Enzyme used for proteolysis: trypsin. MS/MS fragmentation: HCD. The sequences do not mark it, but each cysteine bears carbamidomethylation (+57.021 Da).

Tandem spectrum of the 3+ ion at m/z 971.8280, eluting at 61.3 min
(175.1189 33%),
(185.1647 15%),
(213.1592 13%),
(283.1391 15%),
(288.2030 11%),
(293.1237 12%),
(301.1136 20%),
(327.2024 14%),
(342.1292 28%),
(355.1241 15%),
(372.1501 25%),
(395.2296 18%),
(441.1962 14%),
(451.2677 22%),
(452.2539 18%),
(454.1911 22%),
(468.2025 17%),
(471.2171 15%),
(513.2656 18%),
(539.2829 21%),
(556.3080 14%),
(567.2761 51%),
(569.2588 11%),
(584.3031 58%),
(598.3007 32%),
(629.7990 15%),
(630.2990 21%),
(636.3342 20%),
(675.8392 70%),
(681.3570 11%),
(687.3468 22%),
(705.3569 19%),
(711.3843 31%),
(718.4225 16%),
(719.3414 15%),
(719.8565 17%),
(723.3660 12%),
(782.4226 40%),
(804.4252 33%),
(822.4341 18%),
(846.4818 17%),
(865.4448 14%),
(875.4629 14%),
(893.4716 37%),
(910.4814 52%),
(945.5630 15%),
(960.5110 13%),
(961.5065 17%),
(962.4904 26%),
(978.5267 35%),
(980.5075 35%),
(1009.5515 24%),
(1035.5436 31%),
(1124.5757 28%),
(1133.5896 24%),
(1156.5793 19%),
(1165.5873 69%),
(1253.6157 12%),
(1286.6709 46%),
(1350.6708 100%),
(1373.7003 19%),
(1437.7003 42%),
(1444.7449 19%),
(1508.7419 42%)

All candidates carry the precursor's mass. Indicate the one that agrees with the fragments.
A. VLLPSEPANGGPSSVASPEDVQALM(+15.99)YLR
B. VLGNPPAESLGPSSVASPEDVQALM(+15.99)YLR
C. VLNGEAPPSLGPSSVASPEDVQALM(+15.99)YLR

C

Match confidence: 0.99
What each peak is:
175.1189	y1
185.1647	a2
213.1592	b2
288.2030	y2
301.1136	int NGE
327.2024	b3
342.1292	int PED
372.1501	int NGEA
395.2296	int PPSL
441.1962	int PEDV
451.2677	y3
513.2656	b5
539.2829	int PSLGPS
556.3080	a6
567.2761	b6-NH3
569.2588	int PEDVQ
584.3031	b6
598.3007	y4
675.8392	y11++
681.3570	b7
711.3843	y5
718.4225	y6-CH4SO
782.4226	y6
846.4818	y7-CH4SO
865.4448	b9
910.4814	y7
960.5110	b10-H2O
961.5065	b10-NH3
978.5267	b10
1009.5515	y8
1035.5436	b11
1124.5757	y9
1133.5896	y22-CH4SO++
1156.5793	y22-H2O++
1165.5873	y22++
1253.6157	y10
1286.6709	y11-CH4SO
1350.6708	y11
1373.7003	y12-CH4SO
1437.7003	y12
1444.7449	y13-CH4SO
1508.7419	y13